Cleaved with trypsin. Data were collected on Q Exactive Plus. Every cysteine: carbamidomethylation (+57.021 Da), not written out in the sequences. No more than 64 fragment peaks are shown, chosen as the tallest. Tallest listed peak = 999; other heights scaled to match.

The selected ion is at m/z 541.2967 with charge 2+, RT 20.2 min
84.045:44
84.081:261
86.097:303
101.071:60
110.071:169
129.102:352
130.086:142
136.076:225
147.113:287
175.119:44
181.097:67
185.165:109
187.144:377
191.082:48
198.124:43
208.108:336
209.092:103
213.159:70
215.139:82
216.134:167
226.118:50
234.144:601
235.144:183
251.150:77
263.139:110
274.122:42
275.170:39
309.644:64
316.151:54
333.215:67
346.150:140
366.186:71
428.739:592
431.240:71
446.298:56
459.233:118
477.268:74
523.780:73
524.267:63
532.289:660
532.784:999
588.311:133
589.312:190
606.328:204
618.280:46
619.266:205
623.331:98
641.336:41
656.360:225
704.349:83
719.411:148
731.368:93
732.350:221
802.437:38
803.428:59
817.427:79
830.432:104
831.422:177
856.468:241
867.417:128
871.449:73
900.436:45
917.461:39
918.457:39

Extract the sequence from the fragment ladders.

Neutral mass 1080.579 Da (precursor m/z 541.2967, 2+).

The y ions, taken from the C-terminus, build up from water plus a proton (19.018):
y1 147.113: +128.095 = K
y2 234.144: +87.031 = S
y3 333.215: +99.071 = V
y4 446.298: +113.083 = L/I
y5 606.328: +160.030 = C(+57.02)
y6 719.411: +113.083 = L/I
y7 856.468: +137.057 = H
From: last y ion; to: whole peptide (MH+); difference: 225.12 = a gap, perhaps P + Q

Partial sequence: (225.12 Da)HLCLVSK. I and L are not distinguished.

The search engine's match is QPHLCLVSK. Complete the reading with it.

- QP: calculated 225.111, observed 225.12
Peptide mass: 1080.575 Da (calculated).

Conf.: confident
Peaks accounted for: 84.045: imm. Q-NH3, 84.081: imm. K-NH3, 86.097: imm. L/I, 101.071: a1, 110.071: imm. H, 129.102: y1-H2O, 130.086: y1-NH3, 147.113: y1, 185.165: LV-CO internal, 198.124: a2, 208.108: b2-H2O, 209.092: b2-NH3, 213.159: LV internal, 215.139: y4-NH3++, 216.134: y2-H2O, 226.118: b2, 234.144: y2, 251.150: HL internal, 274.122: LC internal, 309.644: b5-H2O++, 333.215: y3, 346.150: b3-NH3, 366.186: b6-H2O++, 428.739: y7++, 446.298: y4, 459.233: b4-NH3, 477.268: y8++, 524.267: HLCL internal, 532.289: precursor-H2O++, 532.784: precursor-NH3++, 588.311: y5-H2O, 606.328: y5, 618.280: b5-H2O, 619.266: b5-NH3, 719.411: y6, 731.368: b6-H2O, 732.350: b6-NH3, 830.432: b7-H2O, 831.422: b7-NH3, 856.468: y7, 917.461: b8-H2O, 918.457: b8-NH3